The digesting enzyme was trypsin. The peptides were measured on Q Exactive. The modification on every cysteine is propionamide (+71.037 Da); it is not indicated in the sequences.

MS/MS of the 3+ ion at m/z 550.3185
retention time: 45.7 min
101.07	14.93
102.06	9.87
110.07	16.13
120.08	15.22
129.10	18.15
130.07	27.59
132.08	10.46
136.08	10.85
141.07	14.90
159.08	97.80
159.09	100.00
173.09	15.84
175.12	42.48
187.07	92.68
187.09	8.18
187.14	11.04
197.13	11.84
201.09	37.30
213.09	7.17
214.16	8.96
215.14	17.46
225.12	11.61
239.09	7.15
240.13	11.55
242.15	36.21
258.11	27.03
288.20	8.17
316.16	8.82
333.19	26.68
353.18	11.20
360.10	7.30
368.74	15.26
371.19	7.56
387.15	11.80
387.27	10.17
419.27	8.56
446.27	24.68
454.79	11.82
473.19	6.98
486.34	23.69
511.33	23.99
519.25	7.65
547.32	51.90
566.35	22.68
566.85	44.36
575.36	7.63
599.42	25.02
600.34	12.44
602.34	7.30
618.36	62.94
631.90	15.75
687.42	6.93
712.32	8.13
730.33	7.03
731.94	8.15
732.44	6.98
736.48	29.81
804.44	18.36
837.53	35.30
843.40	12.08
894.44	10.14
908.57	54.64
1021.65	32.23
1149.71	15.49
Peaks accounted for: 175.12 y1 | 288.20 y2 | 387.27 y3 | 486.34 y4 | 599.42 y5 | 736.48 y6 | 368.74 y6++ | 837.53 y7 | 419.27 y7++ | 908.57 y8 | 454.79 y8++ | 1021.65 y9 | 511.33 y9++ | 1149.71 y10 | 575.36 y10++ | 631.90 y11++ | 731.94 y13++ | 187.07 b2 | 258.11 b3 | 387.15 b4 | 446.27 y8-NH3++ | 566.35 y10-H2O++ | 566.85 y10-NH3++ | 687.42 y12-H2O++ | 159.08 a2 | 173.09 int(AT) | 201.09 int(AE) | 214.16 int(IQ-CO) | 242.15 int(IQ) | 353.18 int(EIQ-H2O) | 371.19 int(EIQ) | 101.07 Imm-Q | 102.06 Imm-E | 110.07 Imm-H
First choice: DAAEIQLATHLVVLR
ID confidence: 99%
Modified residues: none
Error: +1.7 ppm
Share of listed intensity explained: 61%
Bond coverage: 13 of 14
Observed mass: 1647.934 Da
Order not shown by the fragments: D1-A2